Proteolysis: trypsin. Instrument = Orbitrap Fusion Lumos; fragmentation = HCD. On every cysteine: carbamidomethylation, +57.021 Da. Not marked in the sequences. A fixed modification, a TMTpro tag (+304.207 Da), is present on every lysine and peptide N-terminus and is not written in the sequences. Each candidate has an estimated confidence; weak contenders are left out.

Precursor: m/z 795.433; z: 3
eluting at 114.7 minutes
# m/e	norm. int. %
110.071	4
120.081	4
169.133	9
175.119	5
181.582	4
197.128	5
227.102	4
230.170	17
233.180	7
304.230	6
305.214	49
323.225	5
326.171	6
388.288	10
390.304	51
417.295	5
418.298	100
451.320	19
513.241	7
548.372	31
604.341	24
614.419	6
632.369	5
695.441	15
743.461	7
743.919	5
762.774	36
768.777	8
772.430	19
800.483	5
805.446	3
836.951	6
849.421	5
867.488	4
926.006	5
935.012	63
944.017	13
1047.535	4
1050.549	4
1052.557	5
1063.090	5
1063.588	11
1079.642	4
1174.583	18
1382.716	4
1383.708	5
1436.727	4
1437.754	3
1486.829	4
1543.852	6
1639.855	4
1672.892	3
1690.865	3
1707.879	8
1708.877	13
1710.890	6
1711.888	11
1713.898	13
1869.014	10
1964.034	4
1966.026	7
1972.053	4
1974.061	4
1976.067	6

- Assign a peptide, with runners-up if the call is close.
  IPVEGPLS(ph)PSRGDFPK
Posterior probability: 0.98
Not ruled out: none

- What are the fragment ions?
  {"120.081": "imm(F)", "169.133": "int. PV-CO", "197.128": "int. PV", "305.214": "whole tag", "326.171": "int. PVE", "390.304": "a1", "418.298": "b1", "451.320": "y1", "513.241": "int. PSRGD", "548.372": "y2", "604.341": "y8 2+", "614.419": "b3", "695.441": "y3", "743.461": "b4", "743.919": "y11-H3PO4 2+", "762.774": "prec-H3PO4 3+", "772.430": "y12-H3PO4 2+", "800.483": "b5", "836.951": "y13-H3PO4 2+", "867.488": "y5", "935.012": "y15-H3PO4 2+", "1079.642": "b8-H3PO4", "1486.829": "y11-H3PO4", "1543.852": "y12-H3PO4", "1672.892": "y13-H3PO4", "1869.014": "y15-H3PO4"}